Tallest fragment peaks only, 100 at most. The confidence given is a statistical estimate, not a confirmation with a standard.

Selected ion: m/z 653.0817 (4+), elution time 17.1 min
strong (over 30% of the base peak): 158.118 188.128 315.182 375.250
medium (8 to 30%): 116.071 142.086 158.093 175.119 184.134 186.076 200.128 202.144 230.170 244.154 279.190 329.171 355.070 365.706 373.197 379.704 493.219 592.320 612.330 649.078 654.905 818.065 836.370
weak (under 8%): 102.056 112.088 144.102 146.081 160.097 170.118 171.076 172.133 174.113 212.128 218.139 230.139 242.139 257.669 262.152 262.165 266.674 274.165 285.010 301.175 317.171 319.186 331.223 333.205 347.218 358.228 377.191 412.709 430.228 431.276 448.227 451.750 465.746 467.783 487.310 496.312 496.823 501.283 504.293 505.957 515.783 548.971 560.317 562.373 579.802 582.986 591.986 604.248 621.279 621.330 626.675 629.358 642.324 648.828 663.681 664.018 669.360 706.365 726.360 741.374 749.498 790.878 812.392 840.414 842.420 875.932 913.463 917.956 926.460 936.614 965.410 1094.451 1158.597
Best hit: [+229.1629]-QRDETAVEK[+229.1629]EESQQC[+57.0215]ASR - 99%
Modified residues: a TMT 6/10/11-plex tag on the N-terminus, a TMT 6/10/11-plex tag on K9 and carbamidomethylation on C15; Molecular formula: C99[13C]8H179N31[15N]2O40S; Theoretical neutral mass: 2608.2917 Da; Precursor error: +2.3 ppm; Intensity explained: 34%; Backbone bonds with an ion: 15 of 17; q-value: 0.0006; From protein: Cardiac-enriched FHL2-interacting protein (CEFIP, D3Z1D3); Species: Mus musculus; Stretches of unproven order: S12-Q13, C15-A16
Annotation: {"315.182": "b3++", "230.170": "intact tag", "175.119": "y1+", "836.370": "y7+", "592.320": "b11+++ M+1", "379.704": "b4++", "649.078": "precursor-NH3++++ M+1", "612.330": "b3-NH3+", "158.093": "y1-NH3+", "493.219": "y4+", "465.746": "b6++", "840.414": "y12++", "664.018": "b13+++ M+1", "548.971": "b10+++", "965.410": "y8+", "591.986": "b11+++", "579.802": "b8++", "621.279": "y5+", "648.828": "precursor-NH3++++", "257.669": "b2++", "1094.451": "y9+", "913.463": "b6-NH3+", "726.360": "y10++", "358.228": "b1+", "741.374": "b4-NH3+", "102.056": "imm. E", "875.932": "y13++", "706.365": "b14+++", "790.878": "y11++", "112.088": "imm. R-NH3", "926.460": "y14++", "262.152": "y2+", "604.248": "y5-NH3+", "629.358": "b3+", "505.957": "b9+++", "663.681": "b13+++", "842.420": "b5-NH3+", "430.228": "b5++", "1158.597": "b8+"}

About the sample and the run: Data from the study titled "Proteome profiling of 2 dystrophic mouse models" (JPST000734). Sample from Mus musculus. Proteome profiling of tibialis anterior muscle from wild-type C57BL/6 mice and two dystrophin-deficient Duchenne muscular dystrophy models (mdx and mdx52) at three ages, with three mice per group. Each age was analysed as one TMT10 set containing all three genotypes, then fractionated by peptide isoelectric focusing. The sample: strain: C57BL/6 background; material: tibialis anterior muscle; health: mixed: healthy and Duchenne muscular dystrophy models; time: 80 weeks of age; multiplexed genotypes: wild type, mdx, mdx52 (3 mice each); fraction: IEF fraction 56. Proteins were subjected to digestion with trypsin. Instrument = Q Exactive; fragmentation = HCD.